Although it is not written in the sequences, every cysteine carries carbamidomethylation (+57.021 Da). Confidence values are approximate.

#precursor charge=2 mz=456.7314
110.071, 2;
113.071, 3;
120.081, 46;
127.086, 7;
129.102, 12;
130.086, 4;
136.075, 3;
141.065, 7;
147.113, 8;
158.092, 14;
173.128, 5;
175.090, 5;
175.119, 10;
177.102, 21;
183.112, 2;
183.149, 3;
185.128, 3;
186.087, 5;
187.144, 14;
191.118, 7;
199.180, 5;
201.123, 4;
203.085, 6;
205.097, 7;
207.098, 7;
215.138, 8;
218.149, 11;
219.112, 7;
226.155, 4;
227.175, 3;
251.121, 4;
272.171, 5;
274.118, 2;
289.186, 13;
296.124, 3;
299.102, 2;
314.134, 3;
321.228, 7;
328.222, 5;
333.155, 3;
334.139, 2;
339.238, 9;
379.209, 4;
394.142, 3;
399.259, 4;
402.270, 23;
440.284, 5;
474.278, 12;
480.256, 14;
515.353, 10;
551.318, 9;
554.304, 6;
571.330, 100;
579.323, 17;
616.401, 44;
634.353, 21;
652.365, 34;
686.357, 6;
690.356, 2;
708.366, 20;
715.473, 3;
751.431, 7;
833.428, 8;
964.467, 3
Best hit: GFEVTGFR - 0.99
Modified residues: none; Elemental formula: C42H61N11O12; Theoretical neutral mass: 911.4501 Da; Precursor error: -2.0 ppm; Bond coverage: 5 of 7; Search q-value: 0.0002; Observed mass: 911.448 Da; Order not fixed by the main ion series: G1-F2, G6-F7
Fragment matches:
* 120.081 = Imm-F
* 158.092 = y1-NH3
* 175.119 = y1
* 177.102 = a2
* 205.097 = b2
* 334.139 = b3
* 379.209 = y3
* 480.256 = y4
* 579.323 = y5
* 690.356 = y6-H2O
* 708.366 = y6
Probable co-eluting peptide: KPLPDTVTILAAK/3 at m/z 456.28, with y1 147.113, y2 218.149, b2 226.155, y3 289.186, b3 339.238, y4 402.270, y5 515.353, b5 551.318, y6 616.401, b6 652.365, y7 715.473, b7 751.431

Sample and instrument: Taxonomy: Schistosoma mansoni. Conditions of this sample: material: esophageal fragment of adult worm; time: adult, 45 days after mouse infection. The proteins were cleaved with trypsin. Run on Q Exactive HF.